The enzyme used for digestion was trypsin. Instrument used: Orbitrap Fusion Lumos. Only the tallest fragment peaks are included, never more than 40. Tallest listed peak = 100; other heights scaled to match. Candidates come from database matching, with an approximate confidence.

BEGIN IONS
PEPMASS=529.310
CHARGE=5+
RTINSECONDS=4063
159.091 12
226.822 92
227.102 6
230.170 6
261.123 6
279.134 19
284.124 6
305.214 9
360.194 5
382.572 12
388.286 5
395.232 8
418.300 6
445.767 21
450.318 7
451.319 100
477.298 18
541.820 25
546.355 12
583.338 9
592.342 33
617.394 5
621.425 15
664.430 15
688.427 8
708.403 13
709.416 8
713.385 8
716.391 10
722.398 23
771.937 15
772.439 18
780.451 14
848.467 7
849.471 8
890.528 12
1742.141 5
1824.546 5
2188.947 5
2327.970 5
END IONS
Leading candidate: [+304.2071]-TDK[+304.2071]ETPYVPIPEGGVK[+304.2071]
Probability: 0.99
Could also be: none
Chemical formula: C102[13C]21H199N21[15N]6O35
Calculated mass: 2641.5149 Da
Cleavages seen: 8 of 15
Measured neutral mass: 2641.514 Da
Residues the ladder does not order: T1-K3, P6-Y7, P9-I10, P11-E12, G13-V15
Ions assigned: 227.102 is int PE; 261.123 is int PY; 284.124 is int PEG; 305.214 is cleaved tag; 360.194 is int PYV; 445.767 is y6++; 451.319 is y1; 477.298 is b3++; 541.820 is b4++; 583.338 is b5-H2O++; 592.342 is b5++; 664.430 is y4; 722.398 is b7++; 771.937 is b8++; 772.439 is y12-NH3++; 890.528 is y6